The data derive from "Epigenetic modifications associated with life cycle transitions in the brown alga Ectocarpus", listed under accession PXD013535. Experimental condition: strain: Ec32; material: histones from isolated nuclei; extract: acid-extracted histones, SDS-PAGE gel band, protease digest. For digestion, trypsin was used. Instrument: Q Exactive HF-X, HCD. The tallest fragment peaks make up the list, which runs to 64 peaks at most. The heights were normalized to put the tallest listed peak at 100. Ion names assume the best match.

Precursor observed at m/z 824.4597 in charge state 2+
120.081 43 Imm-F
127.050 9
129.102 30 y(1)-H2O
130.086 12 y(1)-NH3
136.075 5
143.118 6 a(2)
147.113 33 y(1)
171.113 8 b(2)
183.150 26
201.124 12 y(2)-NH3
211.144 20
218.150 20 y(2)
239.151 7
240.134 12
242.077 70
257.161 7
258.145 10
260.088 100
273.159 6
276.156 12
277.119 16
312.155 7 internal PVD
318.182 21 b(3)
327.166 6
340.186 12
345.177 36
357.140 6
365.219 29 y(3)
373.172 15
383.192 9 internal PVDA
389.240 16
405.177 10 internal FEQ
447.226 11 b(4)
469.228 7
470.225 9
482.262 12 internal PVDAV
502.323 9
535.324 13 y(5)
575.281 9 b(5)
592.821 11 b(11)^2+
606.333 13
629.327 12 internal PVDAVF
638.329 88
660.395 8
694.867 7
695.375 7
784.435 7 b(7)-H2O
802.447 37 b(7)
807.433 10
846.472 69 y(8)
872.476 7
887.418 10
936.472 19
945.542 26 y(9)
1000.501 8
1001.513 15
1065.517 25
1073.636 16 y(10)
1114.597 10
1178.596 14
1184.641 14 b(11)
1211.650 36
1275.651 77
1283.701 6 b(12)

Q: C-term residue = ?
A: The residue is lysine (K).

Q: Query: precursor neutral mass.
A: That works out to 1646.905 Da: (m/z − 1.00728) × 2.

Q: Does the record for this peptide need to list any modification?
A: Nope.

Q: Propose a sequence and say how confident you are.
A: GLFEQKVPVDAVFAK, 99%
Looks chimeric with: GSDLPLEEM(ox)SALLEK [z=2] - b(3) 260.088, y(2) 276.156, b(4) 373.172, y(3) 389.240, b(5) 470.225, y(4) 502.323, y(6) 660.395, y(7) 807.433, y(8) 936.472, y(9) 1065.517, y(10) 1178.596, y(11) 1275.651